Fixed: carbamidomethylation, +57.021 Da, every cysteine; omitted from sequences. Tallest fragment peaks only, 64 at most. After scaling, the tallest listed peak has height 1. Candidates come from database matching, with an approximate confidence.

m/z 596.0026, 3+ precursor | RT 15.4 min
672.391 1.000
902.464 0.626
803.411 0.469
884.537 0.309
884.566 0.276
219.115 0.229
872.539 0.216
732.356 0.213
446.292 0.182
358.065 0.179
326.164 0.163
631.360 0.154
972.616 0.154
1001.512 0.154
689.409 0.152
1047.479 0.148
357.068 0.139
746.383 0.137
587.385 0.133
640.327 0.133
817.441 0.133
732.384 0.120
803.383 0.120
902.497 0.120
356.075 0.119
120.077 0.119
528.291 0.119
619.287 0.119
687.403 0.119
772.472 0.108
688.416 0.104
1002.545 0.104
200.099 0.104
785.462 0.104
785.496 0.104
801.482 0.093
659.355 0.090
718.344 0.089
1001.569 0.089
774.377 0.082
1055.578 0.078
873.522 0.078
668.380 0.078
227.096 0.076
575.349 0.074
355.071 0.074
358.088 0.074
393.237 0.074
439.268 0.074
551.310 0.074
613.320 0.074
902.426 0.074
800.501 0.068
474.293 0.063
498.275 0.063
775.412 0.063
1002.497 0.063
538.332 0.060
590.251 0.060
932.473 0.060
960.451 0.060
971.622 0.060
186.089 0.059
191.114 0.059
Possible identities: {"LAKPDDYVVLPEVISK": "99%"}
Formula: C83H136N18O25
Precursor mass error: -3.6 ppm
Explained intensity: 33%
Bonds covered: 8 of 15
Observed mass: 1784.986 Da
Residues whose order the peaks leave open: L1-D5, V13-K16
Labelled peaks:
446.29	y4
575.35	y5
672.39	y6
785.46	y7
393.24	y7++
884.54	y8
631.36	y11++
640.33	b6
803.38	b7
902.46	b8
1001.51	b9

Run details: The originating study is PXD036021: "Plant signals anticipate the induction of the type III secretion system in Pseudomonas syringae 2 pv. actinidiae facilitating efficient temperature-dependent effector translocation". The sample was obtained from Pseudomonas syringae. Conditions of this sample: material: culture supernatant (secretome); medium: hrp-inducing minimal medium (HIM). The peptides result from digestion with trypsin. Measured on TripleTOF 5600.